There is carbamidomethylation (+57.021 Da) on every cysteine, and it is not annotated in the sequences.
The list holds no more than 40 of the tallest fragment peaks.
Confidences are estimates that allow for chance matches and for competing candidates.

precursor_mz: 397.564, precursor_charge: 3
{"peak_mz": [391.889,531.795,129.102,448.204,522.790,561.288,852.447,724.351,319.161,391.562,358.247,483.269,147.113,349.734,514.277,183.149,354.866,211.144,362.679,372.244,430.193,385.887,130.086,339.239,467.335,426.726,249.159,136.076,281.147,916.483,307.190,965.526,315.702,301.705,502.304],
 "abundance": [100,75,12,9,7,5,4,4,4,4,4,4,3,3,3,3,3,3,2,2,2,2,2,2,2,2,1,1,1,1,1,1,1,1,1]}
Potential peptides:
  KPLKYIEGDK: near certain
Modifications: none
Monoisotopic mass: 1189.6707 Da
Intensity explained: 95%
Order taken from the database: G8-D9
Fragment ions: 147.113 -> y1; 319.161 -> y3; 448.204 -> y4; 561.288 -> y5; 281.147 -> y5 2+; 724.351 -> y6; 362.679 -> y6 2+; 852.447 -> y7; 426.726 -> y7 2+; 965.526 -> y8; 483.269 -> y8 2+; 531.795 -> y9 2+; 354.866 -> y9 3+; 339.239 -> b3; 467.335 -> b4; 315.702 -> b5 2+; 372.244 -> b6 2+; 522.790 -> b9 2+; 129.102 -> y1-H2O; 130.086 -> y1-NH3; 430.193 -> y4-H2O; 307.190 -> b5-NH3 2+; 514.277 -> b9-NH3 2+; 391.562 -> precursor-H2O 3+; 391.889 -> precursor-NH3 3+; 183.149 -> int PL-CO; 211.144 -> int PL; 502.304 -> int PLKY; 136.076 -> immonium Y

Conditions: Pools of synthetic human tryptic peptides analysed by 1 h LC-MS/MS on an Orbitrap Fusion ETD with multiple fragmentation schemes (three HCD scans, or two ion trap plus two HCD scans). Sample details: run type: standard. Peptide fragmentation: HCD. No biological sample was used; the peptides were synthesised.